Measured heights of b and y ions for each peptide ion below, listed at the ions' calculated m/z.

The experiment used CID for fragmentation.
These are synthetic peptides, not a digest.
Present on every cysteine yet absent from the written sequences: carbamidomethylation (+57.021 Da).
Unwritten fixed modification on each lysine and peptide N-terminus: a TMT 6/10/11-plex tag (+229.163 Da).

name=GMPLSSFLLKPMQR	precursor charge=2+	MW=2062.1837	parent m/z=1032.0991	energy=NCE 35
ProductMz  Abundance  label
287.192    20         b1
418.232    480        b2
515.285    110        b3
531.271    589        y4
557.852    30         y7 2+
628.369    160        b4
631.386    20         y8 2+
715.401    140        b5
718.418    60         y10 2+
766.967    280        b10 2+
774.960    60         y11 2+
802.433    150        b6
815.494    20         b11 2+
823.487    450        y12 2+
881.014    110        b12 2+
888.529    470        y5
945.043    260        b13 2+
949.501    250        b7
1001.613   999        y6
1062.586   290        b8
1114.697   280        y7
1175.670   340        b9
1261.765   300        y8
1348.797   280        y9
1435.829   300        y10
1532.927   539        b10
1548.913   60         y11
1629.980   20         b11
1645.966   809        y12
1761.021   30         b12
1777.007   20         y13
1889.079   90         b13
//

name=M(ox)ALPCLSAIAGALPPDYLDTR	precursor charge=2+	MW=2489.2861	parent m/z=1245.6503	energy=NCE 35
ProductMz  Abundance  label
448.243    39         b2
561.327    137        b3
667.341    353        y5
782.368    59         y6
818.410    20         b5
879.421    59         y7
916.964    39         y17 2+
931.494    39         b6
976.473    999        y8
1018.526   39         b7
1057.551   20         y20 2+
1089.557   215        y9
1160.595   98         y10
1202.647   176        b9
1217.616   274        y11
1273.685   98         b10
1288.653   176        y12
1330.706   59         b11
1401.737   235        y13
1472.774   39         y14
1514.827   411        b13
1559.806   78         y15
1672.891   20         y16
1823.960   59         b16
1929.974   294        y18
//

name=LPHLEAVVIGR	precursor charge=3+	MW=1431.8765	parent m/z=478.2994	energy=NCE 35
ProductMz  Abundance  label
175.119    23         y1
232.140    46         y2
343.254    139        b1
345.224    151        y3
440.307    186        b2
444.293    465        y4
445.768    999        b6 2+
495.303    244        b7 2+
543.361    407        y5
544.837    221        b8 2+
545.822    105        y10 2+
577.366    674        b3
601.379    23         b9 2+
614.398    674        y6
690.450    23         b4
743.441    581        y7
856.525    128        y8
//

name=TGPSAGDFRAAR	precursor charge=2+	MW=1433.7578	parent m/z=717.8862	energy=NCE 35
ProductMz  Abundance  label
317.193    30         y3
331.218    60         b1
388.239    50         b2
552.781    20         y11 2+
572.324    40         b4
595.312    10         b10 2+
620.363    539        y5
630.830    180        b11 2+
643.361    50         b5
700.383    300        b6
792.411    10         y7
815.410    999        b7
863.448    10         y8
962.478    20         b8
1047.533   20         y10
1104.554   30         y11
1118.579   20         b9
1189.616   10         b10
1260.653   80         b11
//

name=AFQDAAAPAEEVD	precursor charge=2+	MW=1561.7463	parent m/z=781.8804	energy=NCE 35
ProductMz  Abundance  label
491.198    30         y4
576.334    10         b3
659.288    679        y6
691.361    10         b4
730.325    240        y7
762.398    90         b5
801.362    50         y8
833.435    330        b6
904.473    999        b7
987.427    10         y10
1072.562   40         b9
1201.605   40         b10
1262.554   10         y12
1330.648   20         b11
//

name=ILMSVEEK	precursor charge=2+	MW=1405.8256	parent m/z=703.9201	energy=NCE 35
ProductMz  Abundance  label
343.254    729        b1
376.276    480        y1
456.338    719        b2
505.318    440        y2
532.797    10         y7 2+
587.379    569        b3
634.361    500        y3
674.411    400        b4
733.429    270        y4
773.479    210        b5
820.461    809        y5
902.522    360        b6
951.502    799        y6
1031.564   340        b7
1064.586   999        y7
//

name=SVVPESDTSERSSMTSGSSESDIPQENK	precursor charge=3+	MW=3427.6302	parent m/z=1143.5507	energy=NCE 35
ProductMz  Abundance  label
376.276    20         y1
416.271    80         b2
490.319    60         y2
515.339    170        b3
612.392    20         b4
619.361    40         y3
688.349    10         y10 2+
708.862    20         b11 2+
731.865    10         y11 2+
741.434    50         b5
747.420    20         y4
752.378    10         b12 2+
795.894    20         b13 2+
828.466    40         b6
844.473    430        y5
861.414    30         b14 2+
911.938    40         b15 2+
943.493    220        b7
955.454    40         b16 2+
957.557    509        y6
963.452    30         y16 2+
983.965    20         b17 2+
1027.481   50         b18 2+
1044.541   30         b8
1070.997   60         b19 2+
1072.584   60         y7
1085.018   140        y18 2+
1131.573   30         b9
1135.518   10         b20 2+
1159.616   70         y8
1179.034   20         b21 2+
1193.056   20         y20 2+
1236.548   999        b22 2+
1243.579   400        y21 2+
1260.616   40         b10
1288.658   20         y9
1293.090   270        b23 2+
1301.093   20         y22 2+
1341.616   10         b24 2+
1344.609   110        y23 2+
1375.690   20         y10
1405.645   20         b25 2+
1409.130   20         y24 2+
1457.656   420        y25 2+
1462.722   10         y11
1470.167   50         b26 2+
1507.191   90         y26 2+
1519.744   20         y12
1527.188   70         b27 2+
1556.725   50         y27 2+
1590.781   40         b13
1606.776   20         y13
1707.823   20         y14
//

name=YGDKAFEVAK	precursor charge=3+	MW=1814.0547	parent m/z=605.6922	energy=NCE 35
ProductMz  Abundance  label
188.642    20         y1 2+
376.276    180        y1
393.234    60         b1
447.313    210        y2
450.255    20         b2
461.774    110        b4 2+
497.292    190        b5 2+
546.381    300        y3
565.282    599        b3
570.826    160        b6 2+
625.897    999        y7 2+
635.348    539        b7 2+
675.424    150        y4
683.411    80         y8 2+
684.882    220        b8 2+
711.922    270        y9 2+
720.400    220        b9 2+
822.492    400        y5
893.529    50         y6
922.540    10         b4
1140.645   10         b6
//